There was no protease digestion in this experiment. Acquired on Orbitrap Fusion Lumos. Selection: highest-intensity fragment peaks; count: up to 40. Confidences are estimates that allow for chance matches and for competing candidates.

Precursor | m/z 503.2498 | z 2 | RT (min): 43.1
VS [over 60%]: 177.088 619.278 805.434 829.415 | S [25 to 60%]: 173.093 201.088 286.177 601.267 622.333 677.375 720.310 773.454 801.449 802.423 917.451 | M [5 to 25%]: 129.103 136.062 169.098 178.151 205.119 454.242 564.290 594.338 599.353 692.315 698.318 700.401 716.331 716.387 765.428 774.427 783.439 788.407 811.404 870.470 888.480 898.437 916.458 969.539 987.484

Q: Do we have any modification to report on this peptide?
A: Nope.

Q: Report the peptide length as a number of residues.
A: It has 9 residues.

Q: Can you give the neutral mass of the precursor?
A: The m/z less the proton mass (1.00728), all multiplied by 2, is 1004.485 Da.

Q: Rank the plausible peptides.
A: KEMETPLSA - secure, 99%

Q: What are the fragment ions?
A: 177.088 is y2 | 601.267 is b5-H2O | 619.278 is b5 | 698.318 is b6-H2O | 716.331 is b6 | 811.404 is b7-H2O | 829.415 is b7 | 898.437 is b8-H2O
Probable co-eluting peptide: AEQLRGFNA (2+), giving 201.088 is b2 | 564.290 is y5 | 677.375 is y6 | 802.423 is b7 | 805.434 is y7